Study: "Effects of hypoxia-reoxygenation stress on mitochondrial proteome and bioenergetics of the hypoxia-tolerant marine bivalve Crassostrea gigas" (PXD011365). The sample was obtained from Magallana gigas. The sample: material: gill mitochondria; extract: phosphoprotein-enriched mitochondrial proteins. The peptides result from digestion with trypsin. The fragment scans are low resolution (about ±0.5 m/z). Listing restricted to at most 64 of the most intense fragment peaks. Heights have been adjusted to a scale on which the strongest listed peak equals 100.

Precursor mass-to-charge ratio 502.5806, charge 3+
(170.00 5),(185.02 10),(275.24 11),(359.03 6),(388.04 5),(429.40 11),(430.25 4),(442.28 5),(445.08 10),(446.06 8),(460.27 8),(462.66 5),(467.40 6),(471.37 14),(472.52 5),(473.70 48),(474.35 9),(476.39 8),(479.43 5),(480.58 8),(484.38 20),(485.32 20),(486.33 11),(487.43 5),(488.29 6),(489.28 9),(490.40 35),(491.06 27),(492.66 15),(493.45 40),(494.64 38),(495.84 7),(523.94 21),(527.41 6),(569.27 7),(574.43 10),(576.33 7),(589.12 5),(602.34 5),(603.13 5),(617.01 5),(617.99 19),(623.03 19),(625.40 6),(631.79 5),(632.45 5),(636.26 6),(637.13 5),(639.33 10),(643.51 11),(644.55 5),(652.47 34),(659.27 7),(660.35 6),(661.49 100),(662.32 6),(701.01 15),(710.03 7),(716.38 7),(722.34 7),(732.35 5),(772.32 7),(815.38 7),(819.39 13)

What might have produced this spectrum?
#1 SPSSTPPFEWDKK, 0.99

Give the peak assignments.
185.02 [b2], 275.24 [y2], 359.03 [b4], 442.28 [b5-H2O], 460.27 [b5], 473.70 [y12+++], 523.94 [y8++], 574.43 [y9++], 576.33 [y4], 617.99 [y10++], 652.47 [y11-H2O++], 661.49 [y11++], 701.01 [y12-H2O++], 710.03 [y12++]

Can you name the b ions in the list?
b2, b4 and b5.